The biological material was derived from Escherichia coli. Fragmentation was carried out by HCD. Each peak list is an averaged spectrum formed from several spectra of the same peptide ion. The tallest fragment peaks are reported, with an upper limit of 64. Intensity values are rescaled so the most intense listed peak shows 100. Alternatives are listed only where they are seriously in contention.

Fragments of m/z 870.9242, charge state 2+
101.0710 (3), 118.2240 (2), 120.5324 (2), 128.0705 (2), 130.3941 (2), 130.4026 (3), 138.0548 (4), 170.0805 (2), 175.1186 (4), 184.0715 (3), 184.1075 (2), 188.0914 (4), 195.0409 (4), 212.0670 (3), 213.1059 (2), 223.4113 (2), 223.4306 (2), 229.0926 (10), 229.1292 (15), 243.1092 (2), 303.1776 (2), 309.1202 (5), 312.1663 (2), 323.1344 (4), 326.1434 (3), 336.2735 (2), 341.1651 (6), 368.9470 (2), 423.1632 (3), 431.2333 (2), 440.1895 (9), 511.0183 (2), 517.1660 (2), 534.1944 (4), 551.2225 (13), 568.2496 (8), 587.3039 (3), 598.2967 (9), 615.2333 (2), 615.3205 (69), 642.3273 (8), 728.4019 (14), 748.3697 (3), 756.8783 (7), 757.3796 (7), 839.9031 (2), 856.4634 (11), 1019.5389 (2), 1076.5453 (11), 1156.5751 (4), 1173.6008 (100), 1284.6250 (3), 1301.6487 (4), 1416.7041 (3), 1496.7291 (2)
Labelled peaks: imm(Q) (101.0710), y1 (175.1186), b2-NH3 (212.0670), b2 (229.0926), int NQ (243.1092), y2 (303.1776), b3-NH3 (309.1202), b3 (326.1434), b4-NH3 (423.1632), y3 (431.2333), b4 (440.1895), b5-NH3 (551.2225), b5 (568.2496), y10++ (587.3039), y5-NH3 (598.2967), y5 (615.3205), y11-H2O++ (642.3273), y6 (728.4019), y13-NH3++ (748.3697), y13++ (756.8783), y13++ M+1 (757.3796), y7 (856.4634), y8 (1019.5389), y9 (1076.5453), y10-NH3 (1156.5751), y10 (1173.6008), y11-NH3 (1284.6250), y11 (1301.6487)
Top candidate: NNPNQPGYQIPSQQR [confident]
Modified residues: none | Formula: C73H113N25O25 | Theoretical neutral mass: 1739.8339 Da | Intensity explained: 80% | Bond coverage: 12 of 14 | Protein: Uncharacterized protein YhhA (yhhA, P0ADX7) | Position in protein: 24-38 | Protein's organism: Escherichia coli